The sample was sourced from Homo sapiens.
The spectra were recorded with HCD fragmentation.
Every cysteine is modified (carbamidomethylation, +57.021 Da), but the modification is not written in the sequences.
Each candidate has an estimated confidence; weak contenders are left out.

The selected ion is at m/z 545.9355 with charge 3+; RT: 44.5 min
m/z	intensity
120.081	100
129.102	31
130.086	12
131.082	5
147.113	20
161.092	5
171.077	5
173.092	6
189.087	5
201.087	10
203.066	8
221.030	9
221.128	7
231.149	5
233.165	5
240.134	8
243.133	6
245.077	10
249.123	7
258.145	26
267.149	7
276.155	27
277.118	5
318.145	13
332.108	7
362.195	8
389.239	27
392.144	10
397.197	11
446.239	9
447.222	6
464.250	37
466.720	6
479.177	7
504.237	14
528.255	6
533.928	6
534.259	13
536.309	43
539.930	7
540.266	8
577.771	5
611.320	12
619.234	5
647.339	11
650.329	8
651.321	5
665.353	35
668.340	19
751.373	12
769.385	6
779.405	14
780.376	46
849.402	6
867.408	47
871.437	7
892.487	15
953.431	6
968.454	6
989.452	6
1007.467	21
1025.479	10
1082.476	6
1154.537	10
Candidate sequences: {"KSTFFGTSDEFIEK": "firm"}
Elemental formula: C75H110N16O25
Precursor mass error: +1.1 ppm
Bonds covered: 10 of 13
Protein match: Sorting nexin-11 (SNX11, Q9Y5W9)
Position in protein: 85-98
Taxon: Homo sapiens
Neutral mass: 1634.785 Da
Fragment matches:
y1: 147.113
y2: 276.155
y3: 389.239
y4: 536.309
y5: 665.353
y6: 780.376
y7: 867.408
y8: 968.454
y9: 1025.479
b4: 464.250
b5: 611.320
b6: 668.340
b7: 769.385
y1-H2O: 129.102
y1-NH3: 130.086
y2-H2O: 258.145
y5-H2O: 647.339
y7-H2O: 849.402
y9-H2O: 1007.467
y9-H2O²⁺: 504.237
y10-H2O: 1154.537
y10-H2O²⁺: 577.771
b4-H2O: 446.239
b4-NH3: 447.222
b6-H2O: 650.329
b7-H2O: 751.373
b9-H2O: 953.431
b10-H2O: 1082.476
precursor-H2O³⁺: 539.930
int. ST-CO: 161.092
int. ST-H2O: 171.077
int. ST: 189.087
int. SD: 203.066
int. TF-CO: 221.128
int. IE: 243.133
int. DE: 245.077
int. TF: 249.123
int. EF: 277.118
int. SDE: 332.108
int. DEF: 392.144
int. SDEF: 479.177
immonium F: 120.081
precursor-H2O³⁺+i: 540.266